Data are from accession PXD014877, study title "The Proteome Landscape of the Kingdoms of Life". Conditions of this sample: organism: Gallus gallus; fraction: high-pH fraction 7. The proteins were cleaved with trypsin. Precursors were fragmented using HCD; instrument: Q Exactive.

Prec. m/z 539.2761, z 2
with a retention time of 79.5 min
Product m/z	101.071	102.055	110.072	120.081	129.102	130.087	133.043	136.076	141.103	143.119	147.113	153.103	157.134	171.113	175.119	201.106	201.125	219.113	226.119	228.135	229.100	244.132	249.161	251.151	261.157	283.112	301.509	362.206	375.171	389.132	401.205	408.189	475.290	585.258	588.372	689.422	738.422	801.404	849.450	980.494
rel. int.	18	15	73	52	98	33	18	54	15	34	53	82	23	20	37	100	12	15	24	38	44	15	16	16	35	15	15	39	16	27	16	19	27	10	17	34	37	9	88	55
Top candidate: PMC[Carbamidomethyl]TLLTNK
P(correct): 0.99
Modifications: carbamidomethylation on C3; Formula: C45H80N12O14S2; Calculated mass: 1076.5358 Da; Error: +1.7 ppm; Share of listed intensity explained: 52%; Bond coverage: 8 of 8
Peak labels: 129.102 y1-H2O+, 130.087 y1-NH3+, 133.043 immonium C(cam), 147.113 y1+, 201.106 a2+, 229.100 b2+, 244.132 y2-NH3+, 261.157 y2+, 362.206 y3+, 375.171 int C[Carbamidomethyl]TL, 389.132 b3+, 475.290 y4+, 585.258 b5-H2O+, 588.372 y5+, 689.422 y6+, 849.450 y7+, 980.494 y8+